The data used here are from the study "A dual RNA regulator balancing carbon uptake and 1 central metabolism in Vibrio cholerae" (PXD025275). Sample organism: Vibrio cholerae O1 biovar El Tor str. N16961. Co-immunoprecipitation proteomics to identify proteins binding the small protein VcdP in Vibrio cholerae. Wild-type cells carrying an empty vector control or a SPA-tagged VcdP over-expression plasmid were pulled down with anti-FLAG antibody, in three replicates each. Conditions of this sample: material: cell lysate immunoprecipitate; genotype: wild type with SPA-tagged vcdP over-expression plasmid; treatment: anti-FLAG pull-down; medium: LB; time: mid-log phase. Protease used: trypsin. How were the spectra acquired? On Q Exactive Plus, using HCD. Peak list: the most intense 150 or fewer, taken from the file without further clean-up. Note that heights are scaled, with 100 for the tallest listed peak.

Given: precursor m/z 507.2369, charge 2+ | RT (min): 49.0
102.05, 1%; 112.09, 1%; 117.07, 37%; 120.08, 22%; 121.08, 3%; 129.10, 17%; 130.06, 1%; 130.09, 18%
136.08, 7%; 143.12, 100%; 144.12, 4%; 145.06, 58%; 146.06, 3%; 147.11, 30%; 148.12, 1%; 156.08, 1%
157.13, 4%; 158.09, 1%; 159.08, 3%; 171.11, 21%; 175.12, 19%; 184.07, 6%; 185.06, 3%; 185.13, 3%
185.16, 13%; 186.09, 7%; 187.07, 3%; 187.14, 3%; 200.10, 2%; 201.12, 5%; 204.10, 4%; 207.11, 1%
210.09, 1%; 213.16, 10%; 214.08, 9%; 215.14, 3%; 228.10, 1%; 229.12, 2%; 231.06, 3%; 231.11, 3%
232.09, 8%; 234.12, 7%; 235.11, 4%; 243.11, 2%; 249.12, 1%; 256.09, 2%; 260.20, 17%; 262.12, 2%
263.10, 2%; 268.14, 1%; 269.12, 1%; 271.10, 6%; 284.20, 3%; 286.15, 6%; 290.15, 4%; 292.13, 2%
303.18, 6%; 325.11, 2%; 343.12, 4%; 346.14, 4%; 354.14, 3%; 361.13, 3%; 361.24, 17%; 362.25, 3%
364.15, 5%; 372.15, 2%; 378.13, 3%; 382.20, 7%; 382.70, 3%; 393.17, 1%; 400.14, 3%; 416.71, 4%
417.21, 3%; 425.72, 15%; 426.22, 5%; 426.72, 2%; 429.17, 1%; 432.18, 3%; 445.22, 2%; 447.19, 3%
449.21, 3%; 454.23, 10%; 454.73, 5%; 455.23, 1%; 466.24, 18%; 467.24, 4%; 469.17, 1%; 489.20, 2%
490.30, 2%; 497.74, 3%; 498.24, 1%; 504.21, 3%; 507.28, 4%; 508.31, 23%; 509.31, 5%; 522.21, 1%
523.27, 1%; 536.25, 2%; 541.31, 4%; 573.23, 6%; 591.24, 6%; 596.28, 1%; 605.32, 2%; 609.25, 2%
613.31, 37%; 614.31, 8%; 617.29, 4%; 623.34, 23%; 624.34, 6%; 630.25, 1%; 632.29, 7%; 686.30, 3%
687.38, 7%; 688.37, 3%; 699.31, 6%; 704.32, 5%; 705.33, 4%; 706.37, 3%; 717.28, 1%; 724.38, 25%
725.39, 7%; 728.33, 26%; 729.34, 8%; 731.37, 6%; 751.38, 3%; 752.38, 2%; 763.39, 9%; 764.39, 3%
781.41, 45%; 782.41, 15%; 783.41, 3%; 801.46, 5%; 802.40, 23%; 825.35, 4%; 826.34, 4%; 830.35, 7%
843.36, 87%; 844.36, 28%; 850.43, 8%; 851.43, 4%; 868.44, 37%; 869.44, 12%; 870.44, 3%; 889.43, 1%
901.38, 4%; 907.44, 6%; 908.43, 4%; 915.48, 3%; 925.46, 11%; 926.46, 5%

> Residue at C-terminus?
Arginine (R)

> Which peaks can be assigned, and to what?
175.12 (y1), 303.18 (y2), 466.24 (y3), 613.31 (y4), 728.33 (y5), 843.36 (y6), 171.11 (b2), 158.09 (y1-NH3), 286.15 (y2-NH3), 449.21 (y3-NH3), 596.28 (y4-NH3), 825.35 (y6-H2O), 826.34 (y6-NH3), 143.12 (a2), 378.13 (DDF internal), 112.09 (immonium R-NH3), 120.08 (immonium F), 136.08 (immonium Y), 121.08 (immonium F 13C), 144.12 (a2 13C), 467.24 (y3 13C), 614.31 (y4 13C), 729.34 (y5 13C), 844.36 (y6 13C)

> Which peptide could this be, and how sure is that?
1. GIDDFYQR (confidence 0.99)

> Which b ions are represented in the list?
b2.